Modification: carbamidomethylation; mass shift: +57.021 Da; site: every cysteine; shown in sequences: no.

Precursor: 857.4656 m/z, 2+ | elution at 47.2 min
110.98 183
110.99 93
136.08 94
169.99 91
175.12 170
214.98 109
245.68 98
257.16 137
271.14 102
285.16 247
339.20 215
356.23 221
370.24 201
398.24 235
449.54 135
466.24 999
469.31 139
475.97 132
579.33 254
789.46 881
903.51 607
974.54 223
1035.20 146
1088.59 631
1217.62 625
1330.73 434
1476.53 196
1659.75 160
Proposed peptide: VGGGLLENANPLIYQR [99%]
PTMs: none
Theoretical neutral mass: 1712.9210 Da
Bond coverage: 10 of 15
Protein: Cytosolic iron-sulfur assembly component 2B (CIAO2B, Q9Y3D0)
Neutral mass: 1712.917 Da
Residues the ladder does not order: V1-G4, P11-L12, Y14-Q15
Explained peaks:
466.24,y3
789.46,y6
1088.59,y9
1217.62,y10
903.51,y7
1330.73,y11
579.33,y4
285.16,int(GGGL)
974.54,y8
175.12,y1
271.14,b4
136.08,immonium Y

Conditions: The material is from Homo sapiens. Which fragmentation method? HCD.